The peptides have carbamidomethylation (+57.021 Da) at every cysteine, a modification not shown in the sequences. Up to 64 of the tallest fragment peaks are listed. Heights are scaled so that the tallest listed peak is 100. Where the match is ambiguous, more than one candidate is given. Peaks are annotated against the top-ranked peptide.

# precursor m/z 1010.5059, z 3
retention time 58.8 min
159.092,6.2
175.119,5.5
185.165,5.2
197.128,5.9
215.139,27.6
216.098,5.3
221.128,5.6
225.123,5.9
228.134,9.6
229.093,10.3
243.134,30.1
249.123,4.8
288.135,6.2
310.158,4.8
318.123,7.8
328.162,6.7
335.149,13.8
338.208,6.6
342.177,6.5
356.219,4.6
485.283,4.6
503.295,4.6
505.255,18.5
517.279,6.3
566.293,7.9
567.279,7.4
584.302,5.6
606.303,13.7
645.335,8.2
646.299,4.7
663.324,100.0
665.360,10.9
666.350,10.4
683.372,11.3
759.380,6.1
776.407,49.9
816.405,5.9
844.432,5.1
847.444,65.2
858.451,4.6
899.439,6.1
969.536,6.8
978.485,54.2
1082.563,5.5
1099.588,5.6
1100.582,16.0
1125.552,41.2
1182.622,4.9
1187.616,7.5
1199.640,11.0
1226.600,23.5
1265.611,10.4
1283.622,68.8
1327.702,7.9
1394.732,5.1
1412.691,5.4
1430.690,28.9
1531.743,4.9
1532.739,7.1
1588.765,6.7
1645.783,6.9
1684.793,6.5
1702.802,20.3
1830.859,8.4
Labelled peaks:
ion	m/z
y(2)	335.15
y(4)	505.26
y(5)	606.30
y(6)	663.32
y(7)	776.41
y(8)	847.44
y(9)	978.49
y(10)	1125.55
y(11)	1226.60
y(12)	1283.62
y(13)	1430.69
y(14)	1531.74
y(15)	1588.77
y(16)	1645.78
y(17)	1702.80
y(18)	1830.86
b(2)	243.13
b(3)	356.22
b(5)	584.30
b(6)	683.37
b(9)	969.54
b(10)	1100.58
b(11)	1199.64
b(12)	1327.70
y(2)-NH3	318.12
y(6)-NH3	646.30
y(7)-NH3	759.38
y(12)-H2O	1265.61
y(13)-H2O	1412.69
y(17)-H2O	1684.79
b(2)-H2O	225.12
b(3)-H2O	338.21
b(5)-H2O	566.29
b(5)-NH3	567.28
b(6)-H2O	665.36
b(6)-NH3	666.35
b(10)-H2O	1082.56
b(11)-NH3	1182.62
a(2)	215.14
GGT internal	216.10
TF-CO internal	221.13
IN internal	228.13
NN internal	229.09
TF internal	249.12
NNV internal	328.16
INN internal	342.18
y(14) isotope	1532.74
Leading candidate: ELINNVGKTMVQGGGTFGTFMAIGTGIRC (confident)
PTMs: only the fixed ones
Mass error: +0.9 ppm
Explained intensity: 89%
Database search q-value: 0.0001
Organism: Drosophila melanogaster
Order not fixed by the main ion series: E1-L2, G7-T9, G26-I27, R28-C29

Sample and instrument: This sample is of Drosophila melanogaster origin. Sample conditions: material: ovary; genotype: transgenic Zucchini-TurboID; treatment: bait: Zucchini-TurboID; extract: streptavidin-enriched biotinylated peptides. The digesting enzyme was trypsin. Setup: Orbitrap Eclipse, HCD.